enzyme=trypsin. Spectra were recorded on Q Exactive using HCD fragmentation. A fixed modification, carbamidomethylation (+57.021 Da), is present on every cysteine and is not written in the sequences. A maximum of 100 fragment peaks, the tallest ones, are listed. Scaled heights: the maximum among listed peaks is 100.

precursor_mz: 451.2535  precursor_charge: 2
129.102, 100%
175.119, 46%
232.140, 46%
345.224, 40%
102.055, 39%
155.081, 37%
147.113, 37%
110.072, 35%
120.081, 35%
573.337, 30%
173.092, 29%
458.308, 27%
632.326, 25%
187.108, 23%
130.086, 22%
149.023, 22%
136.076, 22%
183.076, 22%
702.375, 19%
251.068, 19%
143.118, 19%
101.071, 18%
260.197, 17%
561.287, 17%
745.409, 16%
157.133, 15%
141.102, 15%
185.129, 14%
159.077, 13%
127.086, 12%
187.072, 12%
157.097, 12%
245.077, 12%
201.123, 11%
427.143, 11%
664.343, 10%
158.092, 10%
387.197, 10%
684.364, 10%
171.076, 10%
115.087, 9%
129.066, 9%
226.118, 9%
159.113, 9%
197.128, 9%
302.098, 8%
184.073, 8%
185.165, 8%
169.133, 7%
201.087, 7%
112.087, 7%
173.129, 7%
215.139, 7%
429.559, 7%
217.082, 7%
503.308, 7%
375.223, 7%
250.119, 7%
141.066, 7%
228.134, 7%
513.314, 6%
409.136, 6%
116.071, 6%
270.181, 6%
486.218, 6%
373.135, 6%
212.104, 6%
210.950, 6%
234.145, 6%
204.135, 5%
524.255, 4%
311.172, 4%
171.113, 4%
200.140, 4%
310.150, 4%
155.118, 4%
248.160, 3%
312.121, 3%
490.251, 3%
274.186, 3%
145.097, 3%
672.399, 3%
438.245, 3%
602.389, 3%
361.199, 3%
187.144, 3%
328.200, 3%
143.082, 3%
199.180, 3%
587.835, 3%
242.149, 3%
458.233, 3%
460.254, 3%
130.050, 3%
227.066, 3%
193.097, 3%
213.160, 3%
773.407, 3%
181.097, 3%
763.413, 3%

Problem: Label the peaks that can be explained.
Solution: 147.113: y1 +K, 260.197: y2 +L, 375.223: y3 +D, 490.251: y4 +D, 561.287: y5 +A, 632.326: y6 +A, 745.409: y7 +L, 157.097: b2 +GV, 270.181: b3 +L, 130.086: y1-NH3, 129.102: a2, 302.098: int ADD, 373.135: int AADD

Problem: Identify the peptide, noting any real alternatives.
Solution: GVLAADDLK 99%
Looks chimeric with: EAEDLLGR/2 at m/z 451.73, with 175.119: y1, 201.087: b2, 232.140: y2, 345.224: y3, 458.308: y4, 573.337: y5, 702.375: y6